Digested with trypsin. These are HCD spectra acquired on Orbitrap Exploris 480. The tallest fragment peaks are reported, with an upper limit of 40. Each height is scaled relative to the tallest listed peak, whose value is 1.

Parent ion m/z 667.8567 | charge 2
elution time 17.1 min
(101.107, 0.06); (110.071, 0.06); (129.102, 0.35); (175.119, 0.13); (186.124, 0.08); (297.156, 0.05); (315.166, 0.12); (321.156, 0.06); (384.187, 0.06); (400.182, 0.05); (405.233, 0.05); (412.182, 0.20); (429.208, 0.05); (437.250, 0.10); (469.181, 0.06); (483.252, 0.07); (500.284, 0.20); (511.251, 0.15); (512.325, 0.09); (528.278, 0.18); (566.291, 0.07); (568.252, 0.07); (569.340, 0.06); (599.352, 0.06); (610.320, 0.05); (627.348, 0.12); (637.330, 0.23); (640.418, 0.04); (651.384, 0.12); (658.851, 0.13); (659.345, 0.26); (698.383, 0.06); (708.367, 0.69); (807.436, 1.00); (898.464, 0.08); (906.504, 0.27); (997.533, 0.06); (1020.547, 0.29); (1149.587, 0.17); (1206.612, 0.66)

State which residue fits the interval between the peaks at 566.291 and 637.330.
Spacing 71.039 -> alanine (A), residue mass 71.037.

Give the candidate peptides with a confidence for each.
KGENVVAAEVYR (very high, 99%)

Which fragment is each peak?
- 101.107: a1
- 175.119: y1
- 186.124: b2
- 297.156: b3-H2O
- 315.166: b3
- 321.156: y2-NH3
- 400.182: internal-GENV
- 412.182: b4-NH3
- 429.208: b4
- 437.250: y3
- 500.284: a5
- 511.251: b5-NH3
- 528.278: b5
- 566.291: y4
- 599.352: a6
- 610.320: b6-NH3
- 627.348: b6
- 637.330: y5
- 658.851: prec-H2O^2
- 659.345: prec-NH3^2
- 698.383: b7
- 708.367: y6
- 807.436: y7
- 898.464: b9
- 906.504: y8
- 997.533: b10
- 1020.547: y9
- 1149.587: y10
- 1206.612: y11